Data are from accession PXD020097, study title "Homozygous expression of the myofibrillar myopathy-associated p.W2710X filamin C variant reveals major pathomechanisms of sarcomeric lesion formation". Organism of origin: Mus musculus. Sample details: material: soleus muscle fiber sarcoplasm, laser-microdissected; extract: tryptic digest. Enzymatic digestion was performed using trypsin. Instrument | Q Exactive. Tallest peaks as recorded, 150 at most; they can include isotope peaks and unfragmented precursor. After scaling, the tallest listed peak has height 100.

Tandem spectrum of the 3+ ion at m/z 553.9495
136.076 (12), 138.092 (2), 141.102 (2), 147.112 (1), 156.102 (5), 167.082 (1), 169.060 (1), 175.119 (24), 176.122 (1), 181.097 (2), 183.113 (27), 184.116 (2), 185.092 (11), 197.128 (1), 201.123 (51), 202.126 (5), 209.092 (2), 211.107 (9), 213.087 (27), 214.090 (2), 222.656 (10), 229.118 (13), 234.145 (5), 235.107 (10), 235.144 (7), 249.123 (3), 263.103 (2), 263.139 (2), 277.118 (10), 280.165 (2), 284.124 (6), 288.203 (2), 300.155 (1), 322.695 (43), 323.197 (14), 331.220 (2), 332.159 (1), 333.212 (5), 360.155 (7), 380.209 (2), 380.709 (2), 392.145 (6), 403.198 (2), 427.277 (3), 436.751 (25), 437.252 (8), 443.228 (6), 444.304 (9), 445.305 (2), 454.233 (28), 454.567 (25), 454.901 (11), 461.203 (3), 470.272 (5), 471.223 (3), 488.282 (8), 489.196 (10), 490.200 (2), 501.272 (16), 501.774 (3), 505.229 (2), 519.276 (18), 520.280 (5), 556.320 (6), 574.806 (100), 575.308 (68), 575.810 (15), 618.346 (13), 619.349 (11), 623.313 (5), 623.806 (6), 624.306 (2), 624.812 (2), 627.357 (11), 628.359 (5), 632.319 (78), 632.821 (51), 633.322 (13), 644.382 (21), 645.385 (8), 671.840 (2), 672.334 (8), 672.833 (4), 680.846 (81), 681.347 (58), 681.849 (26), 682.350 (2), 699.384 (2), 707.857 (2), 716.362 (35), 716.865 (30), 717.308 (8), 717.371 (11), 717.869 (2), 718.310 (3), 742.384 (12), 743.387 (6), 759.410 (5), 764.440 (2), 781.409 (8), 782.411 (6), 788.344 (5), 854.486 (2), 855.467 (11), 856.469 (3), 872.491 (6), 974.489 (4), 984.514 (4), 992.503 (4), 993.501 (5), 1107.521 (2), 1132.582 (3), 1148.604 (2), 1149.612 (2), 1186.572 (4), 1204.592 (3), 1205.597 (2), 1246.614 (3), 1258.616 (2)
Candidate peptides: {"EVAPDFELDAELRR": "99%"}
Elemental formula: C72H114N20O25; Cleavages seen: 11 of 13; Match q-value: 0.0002; From protein: Titin (Ttn, A2ASS6); Position in protein: 22560-22573; Organism: Mus musculus; Residues whose order the peaks leave open: E1-V2, A10-E11
Explained peaks: 175.119 -> y1, 331.220 -> y2, 444.304 -> y3, 222.656 -> y3++, 644.382 -> y5, 322.695 -> y5++, 759.410 -> y6, 380.209 -> y6++, 872.491 -> y7, 436.751 -> y7++, 501.272 -> y8++, 1148.604 -> y9, 574.806 -> y9++, 632.319 -> y10++, 680.846 -> y11++, 454.233 -> y11+++, 716.362 -> y12++, 229.118 -> b2, 300.155 -> b3, 788.344 -> b7, 427.277 -> y3-NH3, 556.320 -> y4-NH3, 627.357 -> y5-NH3, 742.384 -> y6-NH3, 854.486 -> y7-H2O, 855.467 -> y7-NH3, 984.514 -> y8-NH3, 1246.614 -> y10-NH3, 623.313 -> y10-H2O++, 623.806 -> y10-NH3++, 671.840 -> y11-H2O++, 672.334 -> y11-NH3++, 707.857 -> y12-NH3++, 211.107 -> b2-H2O, 201.123 -> a2, 185.092 -> int. PD-CO, 213.087 -> int. PD, 235.107 -> int. DF-CO, 249.123 -> int. FE-CO, 263.103 -> int. DF, 277.118 -> int. FE, 284.124 -> int. APD, 360.155 -> int. PDF, 392.145 -> int. DFE, 470.272 -> int. AELR, 489.196 -> int. PDFE, 505.229 -> int. DFEL, 717.308 -> int. PDFELD, 176.122 -> y1 isotope, 202.126 -> a2 isotope, 214.090 -> int. PD isotope, 323.197 -> y5++ isotope, 380.709 -> y6++ isotope, 437.252 -> y7++ isotope, 445.305 -> y3 isotope, 454.567 -> y11+++ isotope, 454.901 -> y11+++ 2nd isotope, 490.200 -> int. PDFE isotope, 501.774 -> y8++ isotope, 575.308 -> y9++ isotope, 575.810 -> y9++ 2nd isotope, 624.306 -> y10-NH3++ isotope, 624.812 -> y10-NH3++ 2nd isotope, 628.359 -> y5-NH3 isotope, 632.821 -> y10++ isotope, 633.322 -> y10++ 2nd isotope, 645.385 -> y5 isotope, 672.833 -> y11-NH3++ isotope, 681.347 -> y11++ isotope, 681.849 -> y11++ 2nd isotope, 682.350 -> y11++ 3rd isotope, 716.865 -> y12++ isotope, 717.371 -> y12++ 2nd isotope, 717.869 -> y12++ 3rd isotope, 718.310 -> int. PDFELD isotope, 743.387 -> y6-NH3 isotope, 856.469 -> y7-NH3 isotope, 1149.612 -> y9 isotope